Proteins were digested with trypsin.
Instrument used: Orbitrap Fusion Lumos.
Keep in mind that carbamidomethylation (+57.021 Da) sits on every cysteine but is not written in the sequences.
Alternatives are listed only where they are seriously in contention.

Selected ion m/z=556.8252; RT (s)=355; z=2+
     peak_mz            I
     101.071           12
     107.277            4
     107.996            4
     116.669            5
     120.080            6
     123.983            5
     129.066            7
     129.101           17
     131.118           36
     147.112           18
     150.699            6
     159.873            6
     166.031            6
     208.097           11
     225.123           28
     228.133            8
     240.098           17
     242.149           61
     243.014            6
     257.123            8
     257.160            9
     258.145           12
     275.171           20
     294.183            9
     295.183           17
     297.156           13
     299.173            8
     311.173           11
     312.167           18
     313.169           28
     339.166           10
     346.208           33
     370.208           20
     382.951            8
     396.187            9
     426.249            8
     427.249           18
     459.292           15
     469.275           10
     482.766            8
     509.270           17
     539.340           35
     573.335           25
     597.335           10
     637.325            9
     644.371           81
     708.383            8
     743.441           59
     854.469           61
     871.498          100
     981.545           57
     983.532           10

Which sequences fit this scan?
IQQVANIAQK
Posterior probability: 0.99

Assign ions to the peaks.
{"imm(Q)": 101.071, "y1-H2O+": 129.101, "y1+": 147.112, "b2-NH3+": 225.123, "internal QV": 228.133, "b2+": 242.149, "internal QQ": 257.123, "y2-H2O+": 257.160, "y2-NH3+": 258.145, "y2+": 275.171, "internal QVA": 299.173, "y3+": 346.208, "b3+": 370.208, "y4+": 459.292, "b4+": 469.275, "y5+": 573.335, "b6-NH3+": 637.325, "y6+": 644.371, "y7+": 743.441, "y8-NH3+": 854.469, "y8+": 871.498}

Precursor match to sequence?
We calculate m/z 556.8248, so the error is +0.8 ppm.

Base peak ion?
The identity of the m/z 871.498 peak is y8+: the last 8 residues (QVANIAQK), charge 1+.

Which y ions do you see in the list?
y1, y2, y3, y4, y5, y6, y7 and y8.

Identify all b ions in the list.
b2, b3 and b4.